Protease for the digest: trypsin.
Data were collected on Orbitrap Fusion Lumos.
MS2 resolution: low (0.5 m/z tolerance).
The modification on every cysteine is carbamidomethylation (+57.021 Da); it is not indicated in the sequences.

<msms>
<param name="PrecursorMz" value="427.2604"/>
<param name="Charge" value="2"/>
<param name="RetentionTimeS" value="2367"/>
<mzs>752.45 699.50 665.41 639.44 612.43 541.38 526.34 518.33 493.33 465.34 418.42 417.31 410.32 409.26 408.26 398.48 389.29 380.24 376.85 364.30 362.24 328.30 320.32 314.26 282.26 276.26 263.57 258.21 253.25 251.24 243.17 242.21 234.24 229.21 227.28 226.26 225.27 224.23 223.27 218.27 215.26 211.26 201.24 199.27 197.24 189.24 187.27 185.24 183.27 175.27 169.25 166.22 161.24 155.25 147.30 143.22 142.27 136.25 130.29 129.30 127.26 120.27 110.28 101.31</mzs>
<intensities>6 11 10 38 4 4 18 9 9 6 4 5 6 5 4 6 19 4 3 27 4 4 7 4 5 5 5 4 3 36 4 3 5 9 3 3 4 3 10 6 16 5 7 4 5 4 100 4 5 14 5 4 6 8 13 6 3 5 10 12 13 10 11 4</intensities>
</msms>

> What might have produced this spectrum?
TILHIEK
ID confidence: very high, 99%
Other candidates: none in contention

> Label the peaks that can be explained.
147.30 y1 | 276.26 y2 | 389.29 y3 | 526.34 y4 | 639.44 y5 | 752.45 y6 | 215.26 b2 | 328.30 b3 | 465.34 b4 | 258.21 y2-H2O | 197.24 b2-H2O | 187.27 a2 | 110.28 H immonium

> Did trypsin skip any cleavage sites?
Missed cleavages: none.

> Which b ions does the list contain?
b2, b3 and b4.